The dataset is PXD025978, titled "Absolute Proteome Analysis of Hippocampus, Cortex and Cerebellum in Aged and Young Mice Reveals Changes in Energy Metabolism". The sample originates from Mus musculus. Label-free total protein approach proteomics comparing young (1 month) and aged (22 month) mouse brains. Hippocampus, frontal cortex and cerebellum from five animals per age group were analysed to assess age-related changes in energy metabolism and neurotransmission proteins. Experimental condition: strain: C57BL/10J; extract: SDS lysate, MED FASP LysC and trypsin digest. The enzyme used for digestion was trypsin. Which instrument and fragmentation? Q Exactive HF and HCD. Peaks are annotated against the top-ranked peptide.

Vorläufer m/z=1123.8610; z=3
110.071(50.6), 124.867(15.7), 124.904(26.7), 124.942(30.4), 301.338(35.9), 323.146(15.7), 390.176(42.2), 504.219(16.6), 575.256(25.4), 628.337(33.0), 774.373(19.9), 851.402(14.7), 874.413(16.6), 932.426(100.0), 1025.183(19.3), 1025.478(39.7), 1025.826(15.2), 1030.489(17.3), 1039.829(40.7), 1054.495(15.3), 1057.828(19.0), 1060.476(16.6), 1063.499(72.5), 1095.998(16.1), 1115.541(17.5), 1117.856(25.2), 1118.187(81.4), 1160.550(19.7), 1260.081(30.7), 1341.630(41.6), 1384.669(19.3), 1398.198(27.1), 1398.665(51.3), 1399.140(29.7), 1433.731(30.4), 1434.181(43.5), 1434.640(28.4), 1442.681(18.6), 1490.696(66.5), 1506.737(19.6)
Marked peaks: immonium H (110.071), internal ANH (323.146), y3 (390.176), y4 (504.219), y5 (575.256), b14^2 (774.373), y7 (851.402), y18-H2O^2 (874.413), b18^2 (932.426), b10-NH3 (1025.478), b22^2 (1060.476), b23^2 (1095.998), precursor-H2O^3 (1117.856), precursor-NH3^3 (1118.187), b26^2 (1260.081), b27^2 (1341.630), y28^2 (1384.669), b30^2 (1490.696), y15 (1506.737)
Sequence: RAEMNGLAAQGRYEGSGDGGAAAQSLYIANHAY
How sure: fairly high
Monoisotopic mass: 3368.5592 Da
Cleavages seen: 10 of 32
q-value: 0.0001
Species: Mus musculus
Observed mass: 3368.561 Da
Stretches of unproven order: R1-N5, G6-E14, G15-D18, G19-A22, Q24-L26, H31-Y33